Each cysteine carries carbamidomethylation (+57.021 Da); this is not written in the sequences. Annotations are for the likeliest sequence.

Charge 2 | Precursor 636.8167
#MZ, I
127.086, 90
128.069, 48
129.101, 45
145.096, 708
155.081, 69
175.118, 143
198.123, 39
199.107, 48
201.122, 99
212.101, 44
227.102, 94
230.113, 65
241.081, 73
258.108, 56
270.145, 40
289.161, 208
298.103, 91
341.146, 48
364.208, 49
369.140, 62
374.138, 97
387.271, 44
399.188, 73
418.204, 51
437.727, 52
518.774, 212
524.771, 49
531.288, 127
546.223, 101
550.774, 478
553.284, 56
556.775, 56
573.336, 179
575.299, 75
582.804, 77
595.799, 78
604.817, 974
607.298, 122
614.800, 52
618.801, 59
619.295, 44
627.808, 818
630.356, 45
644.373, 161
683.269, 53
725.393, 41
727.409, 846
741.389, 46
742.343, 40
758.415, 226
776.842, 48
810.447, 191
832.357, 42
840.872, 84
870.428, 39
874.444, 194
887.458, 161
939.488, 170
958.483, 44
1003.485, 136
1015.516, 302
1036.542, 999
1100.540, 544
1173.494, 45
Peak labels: y1 (175.118), a2 (230.113), b2-NH3 (241.081), b2 (258.108), b3-NH3 (298.103), b4-NH3 (369.140), y3 (387.271), y5 (573.336), precursor-H2O^2 (627.808), y6 (644.373), b7-NH3 (683.269), y7-NH3 (741.389), y7 (758.415), y8-NH3 (870.428), y8 (887.458), y10 (1015.516)
Likeliest peptide: QEGAENAGEVLR, probability 90%
Modified residues: none
Intensity explained: 24%
Protein's organism: Pisum sativum
Observed mass: 1271.619 Da
Stretches of unproven order: Q1-E2, G3-A4, G8-E9, V10-L11

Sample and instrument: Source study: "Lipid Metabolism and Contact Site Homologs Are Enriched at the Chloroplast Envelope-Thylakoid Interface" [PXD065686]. Species sampled: Lathyrus oleraceus. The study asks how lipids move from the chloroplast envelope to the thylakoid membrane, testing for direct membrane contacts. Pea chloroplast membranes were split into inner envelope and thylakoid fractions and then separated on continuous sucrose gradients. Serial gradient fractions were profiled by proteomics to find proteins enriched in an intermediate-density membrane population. Sample details: material: chloroplast membrane fraction; extract: sucrose gradient membrane fraction, in-gel tryptic digest. The peptides result from digestion with trypsin. Mass spectrometer used: Orbitrap Eclipse.